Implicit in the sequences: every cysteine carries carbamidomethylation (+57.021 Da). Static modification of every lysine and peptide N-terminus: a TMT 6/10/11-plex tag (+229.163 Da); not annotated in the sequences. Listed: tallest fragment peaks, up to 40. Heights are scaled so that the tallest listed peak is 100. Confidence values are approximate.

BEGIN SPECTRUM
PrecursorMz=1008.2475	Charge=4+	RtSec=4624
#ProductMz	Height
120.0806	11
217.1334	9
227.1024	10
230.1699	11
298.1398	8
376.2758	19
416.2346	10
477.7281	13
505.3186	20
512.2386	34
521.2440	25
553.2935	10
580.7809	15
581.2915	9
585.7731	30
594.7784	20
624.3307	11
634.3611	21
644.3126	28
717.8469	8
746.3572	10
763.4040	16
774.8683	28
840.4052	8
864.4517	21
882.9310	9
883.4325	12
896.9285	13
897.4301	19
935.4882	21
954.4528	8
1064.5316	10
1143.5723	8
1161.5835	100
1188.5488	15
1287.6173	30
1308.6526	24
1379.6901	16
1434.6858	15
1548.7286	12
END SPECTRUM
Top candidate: ADHASENSFVFGGPFLTDESSLLAFPEATEEEK
Posterior probability: 0.99
Alternatives: -
Mods: only the fixed ones
Calculated mass: 4028.9573 Da
Precursor error: +0.9 ppm
Explained intensity: 94%
Cleavages seen: 22 of 32
Measured neutral mass: 4028.961 Da
Residues whose order the peaks leave open: A1-D2, S5-E6, P14-F15, L16-L23
Marked peaks:
ion	m/z
y1+	376.2758
y2+	505.3186
y3+	634.3611
y4+	763.4040
y5+	864.4517
y6+	935.4882
y7+	1064.5316
y8+	1161.5835
y8++	581.2915
y9+	1308.6526
y10+	1379.6901
b2+	416.2346
b3+	553.2935
b4+	624.3307
b6+	840.4052
b7+	954.4528
b7++	477.7281
b8++	521.2440
b9+	1188.5488
b9++	594.7784
b10+	1287.6173
b10++	644.3126
b11+	1434.6858
b11++	717.8469
b12++	746.3572
b13+	1548.7286
b13++	774.8683
b15++	896.9285
y8-H2O+	1143.5723
b8-H2O++	512.2386
b9-H2O++	585.7731
internal PE	227.1024
internal PEA	298.1398
immonium F	120.0806
intact tag	230.1699
b15++ isotope	897.4301

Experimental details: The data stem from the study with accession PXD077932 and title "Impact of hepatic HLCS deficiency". The analysed material came from Mus musculus. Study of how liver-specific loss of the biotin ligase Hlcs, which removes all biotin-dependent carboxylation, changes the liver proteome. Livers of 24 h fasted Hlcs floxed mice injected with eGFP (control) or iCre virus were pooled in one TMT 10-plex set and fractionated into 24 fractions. Recorded for this sample: run type: fraction series; material: liver; genotype: Hlcs floxed; time: 24 h fasted; tmt mix: eGFP-injected control and iCre-injected Hlcs liver knockout; fraction: 13. Digest: trypsin. The fragmentation method was HCD, and the measurements were made on Orbitrap Fusion Lumos.